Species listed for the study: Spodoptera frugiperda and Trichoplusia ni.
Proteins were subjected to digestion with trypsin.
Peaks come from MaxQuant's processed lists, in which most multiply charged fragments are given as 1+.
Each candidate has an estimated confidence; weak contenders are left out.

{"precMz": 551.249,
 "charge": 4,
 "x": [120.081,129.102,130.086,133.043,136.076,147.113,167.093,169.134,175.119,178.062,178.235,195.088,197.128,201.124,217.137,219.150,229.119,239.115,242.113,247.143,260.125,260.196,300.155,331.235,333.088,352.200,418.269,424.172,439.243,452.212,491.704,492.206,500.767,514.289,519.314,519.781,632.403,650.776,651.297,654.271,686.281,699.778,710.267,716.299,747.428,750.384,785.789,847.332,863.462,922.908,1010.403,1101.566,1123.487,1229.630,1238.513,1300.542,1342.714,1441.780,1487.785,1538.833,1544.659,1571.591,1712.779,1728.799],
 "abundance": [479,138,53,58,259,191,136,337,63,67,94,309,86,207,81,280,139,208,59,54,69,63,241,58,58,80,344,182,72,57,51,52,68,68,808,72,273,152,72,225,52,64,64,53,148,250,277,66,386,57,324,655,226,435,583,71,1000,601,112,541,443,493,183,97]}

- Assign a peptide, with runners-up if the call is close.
  GHDDLGDHYLDC[+57.0215]GDLTSALK
Conf.: firm, 99%

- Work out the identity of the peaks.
  147.113 y1 +K, 260.196 y2 +L, 331.235 y3 +A, 418.269 y4 +S, 519.314 y5 +T, 632.403 y6 +L, 747.428 y7 +D, 195.088 b2 +GH, 710.267 b7, 847.332 b8 +H, 424.172 b8++, 1010.403 b9 +Y, 1123.487 b10 +L, 1238.513 b11 +D, 699.778 b12++ +C[+57.0215], 785.789 b14++ +GD, 129.102 y1-H2O, 130.086 y1-NH3, 201.124 y4-NH3++, 167.093 a2, 242.113 int. TSA-H2O, 260.125 int. TSA, 333.088 int. DC[+57.0215]G, 133.043 immonium C(cam), 136.076 immonium Y